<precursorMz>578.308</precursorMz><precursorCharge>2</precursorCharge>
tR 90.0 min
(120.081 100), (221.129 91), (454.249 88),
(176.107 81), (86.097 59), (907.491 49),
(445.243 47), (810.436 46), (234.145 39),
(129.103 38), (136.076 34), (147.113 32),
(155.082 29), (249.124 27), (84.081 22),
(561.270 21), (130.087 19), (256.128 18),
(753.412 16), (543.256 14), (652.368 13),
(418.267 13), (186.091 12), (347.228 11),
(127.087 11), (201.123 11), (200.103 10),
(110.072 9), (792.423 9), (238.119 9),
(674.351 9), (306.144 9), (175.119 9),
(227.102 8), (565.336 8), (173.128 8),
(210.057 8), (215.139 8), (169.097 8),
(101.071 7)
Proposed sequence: FTPGTSFAISK 99%
Mods: none
Explained intensity: 80%
Cleavages seen: 9 of 10
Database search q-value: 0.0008
Source protein: Protein linkin (lnkn-1, P30639)
Location: 71-81
Organism: Caenorhabditis elegans
Measured neutral mass: 1154.601 Da
Marked peaks:
m/z 120.081: immonium F
m/z 221.129: a2
m/z 454.249: y9 2+
m/z 86.097: immonium L/I
m/z 907.491: y9
m/z 445.243: y9-H2O 2+
m/z 810.436: y8
m/z 234.145: y2
m/z 129.103: y1-H2O
m/z 147.113: y1
m/z 155.082: internal PG
m/z 249.124: b2
m/z 84.081: immonium K-NH3
m/z 561.270: internal PGTSFA
m/z 130.087: y1-NH3
m/z 256.128: internal TPG
m/z 753.412: y7
m/z 652.368: y6
m/z 418.267: y4
m/z 347.228: y3
m/z 127.087: internal PG-CO
m/z 201.123: internal IS
m/z 792.423: y8-H2O
m/z 238.119: internal TPG-H2O
m/z 306.144: internal SFA
m/z 565.336: y5
m/z 173.128: internal IS-CO

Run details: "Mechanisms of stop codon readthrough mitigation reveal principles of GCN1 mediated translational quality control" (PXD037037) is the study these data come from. Species in the dataset: Caenorhabditis elegans and Homo sapiens. enzyme=trypsin. How were the spectra acquired? On Q Exactive HF, using HCD.